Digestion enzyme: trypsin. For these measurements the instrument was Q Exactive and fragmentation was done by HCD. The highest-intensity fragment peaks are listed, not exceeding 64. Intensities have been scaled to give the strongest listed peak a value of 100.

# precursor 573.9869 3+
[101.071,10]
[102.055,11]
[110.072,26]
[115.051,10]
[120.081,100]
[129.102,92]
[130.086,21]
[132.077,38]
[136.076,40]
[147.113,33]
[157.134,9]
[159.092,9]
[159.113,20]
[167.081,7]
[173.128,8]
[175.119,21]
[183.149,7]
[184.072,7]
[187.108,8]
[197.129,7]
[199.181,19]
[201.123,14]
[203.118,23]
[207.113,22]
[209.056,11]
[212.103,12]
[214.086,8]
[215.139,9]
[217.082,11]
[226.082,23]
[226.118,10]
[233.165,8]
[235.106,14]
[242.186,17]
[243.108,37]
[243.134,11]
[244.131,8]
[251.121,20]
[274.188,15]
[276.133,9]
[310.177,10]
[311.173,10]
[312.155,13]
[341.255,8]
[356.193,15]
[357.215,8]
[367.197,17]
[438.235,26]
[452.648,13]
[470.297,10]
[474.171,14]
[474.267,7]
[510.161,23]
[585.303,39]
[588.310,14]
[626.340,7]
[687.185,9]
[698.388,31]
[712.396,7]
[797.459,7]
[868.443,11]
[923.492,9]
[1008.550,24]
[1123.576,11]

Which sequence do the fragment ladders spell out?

A neutral mass of 1718.939 Da follows from the precursor at m/z 573.9869 with charge 3+.

y ladder from the C-terminus, baseline water + proton = 19.018:
y1 147.113: +128.095 = K
y2 310.177: +163.064 = Y
y3 367.197: +57.020 = G
y4 438.235: +71.038 = A
y5 585.303: +147.068 = F
y6 698.388: +113.085 = L/I
y7 797.459: +99.071 = V
y9 1008.550: +211.091 = a gap consistent with N + P
y10 1123.576: +115.026 = D
Last y ion to MH+: 596.37 = unidentified residues

We read the b series from the N-terminus, starting from a proton (1.007):
b2 243.108: +242.101 = a gap consistent with N + Q
b3 356.193: +113.085 = L/I
b ion 712.396: +356.203 = unidentified residues
b ion 923.492: +211.096 = a gap consistent with N + P

The complement of y 1123.576 lies 241.18 from b 356.193: a gap consistent with K + L/I

Partial sequence: <gap 242.101>L<gap 241.18>D<gap 211.096>VLFAGYK. Read L as L or I.

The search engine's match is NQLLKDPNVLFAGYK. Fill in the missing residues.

242.101 = NQ (calculated 242.102)
241.18 = LK (calculated 241.179)
211.096 = PN (calculated 211.096)
Its calculated mass is 1718.936 Da, and the precursor gives 1718.939.

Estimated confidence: 99%
Assigned peaks: 101.07 = Imm-Q; 120.08 = Imm-F; 129.10 = y1-H2O; 130.09 = y1-NH3; 136.08 = Imm-Y; 147.11 = y1; 212.10 = PN internal; 226.08 = b2-NH3; 242.19 = LK internal; 243.11 = b2; 244.13 = KD internal; 276.13 = FAG internal; 310.18 = y2; 311.17 = PNV internal; 356.19 = b3; 357.22 = LKD internal; 367.20 = y3; 438.24 = y4; 470.30 = LLKD internal; 585.30 = y5; 626.34 = y11(2+); 698.39 = y6; 712.40 = b6; 797.46 = y7; 923.49 = b8; 1008.55 = y9; 1123.58 = y10